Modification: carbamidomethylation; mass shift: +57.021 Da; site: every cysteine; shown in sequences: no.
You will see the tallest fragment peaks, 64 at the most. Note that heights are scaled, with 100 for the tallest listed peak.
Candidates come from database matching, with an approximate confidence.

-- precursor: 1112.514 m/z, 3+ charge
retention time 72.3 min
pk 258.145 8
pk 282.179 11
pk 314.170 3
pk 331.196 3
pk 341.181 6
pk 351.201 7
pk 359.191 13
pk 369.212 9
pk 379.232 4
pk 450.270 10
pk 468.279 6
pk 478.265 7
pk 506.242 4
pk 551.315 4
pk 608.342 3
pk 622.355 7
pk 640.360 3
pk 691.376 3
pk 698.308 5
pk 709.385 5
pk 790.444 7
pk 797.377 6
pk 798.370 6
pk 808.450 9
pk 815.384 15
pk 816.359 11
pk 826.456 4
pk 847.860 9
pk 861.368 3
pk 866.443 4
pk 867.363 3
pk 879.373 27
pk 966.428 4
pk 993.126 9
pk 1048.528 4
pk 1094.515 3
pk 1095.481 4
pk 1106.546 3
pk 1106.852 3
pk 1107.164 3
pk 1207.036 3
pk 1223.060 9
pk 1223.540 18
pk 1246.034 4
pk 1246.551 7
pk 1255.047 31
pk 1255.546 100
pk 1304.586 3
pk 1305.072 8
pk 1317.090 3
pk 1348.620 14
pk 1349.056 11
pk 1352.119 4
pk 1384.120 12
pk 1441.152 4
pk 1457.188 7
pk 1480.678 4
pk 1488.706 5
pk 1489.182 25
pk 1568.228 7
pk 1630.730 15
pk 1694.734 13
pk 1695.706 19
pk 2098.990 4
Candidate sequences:
- TVGTPIASVPGSTN[+0.9840]TGTVPGSEKDSDPM[+15.9949]ETEEK	0.75
- other	0.25
Observed mass: 3334.520 Da
Peak labels:
1255.546: y24 2+
879.373: y7
1489.182: y29 2+
1223.540: y24-CH4SO 2+
815.384: y7-CH4SO
1694.734: y15
359.191: b4
1384.120: y27 2+
282.179: int(PIA)
847.860: y15 2+
808.450: b9-H2O
369.212: int(GTPI)
258.145: b3
1305.072: y25 2+
1568.228: y31 2+
622.355: b7-H2O
1246.551: y24-H2O 2+
1457.188: b30-H2O 2+
341.181: b4-H2O
468.279: int(PIASV)
709.385: b8-H2O
551.315: b6-H2O
1480.678: y29-NH3 2+
1352.119: y27-CH4SO 2+
826.456: b9
506.242: y4
1106.852: precursor-NH3 3+
861.368: y7-H2O
331.196: a4
1207.036: y23 2+
640.360: b7

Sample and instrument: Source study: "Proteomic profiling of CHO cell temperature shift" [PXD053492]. Sample species: Cricetulus griseus. Conditions of this sample: strain: CHO-K1 (monoclonal antibody producing); material: cells; medium: SFM-II; treatment: temperature shift to 31 °C. Enzyme used for proteolysis: trypsin. Data were collected with HCD fragmentation on Orbitrap Eclipse.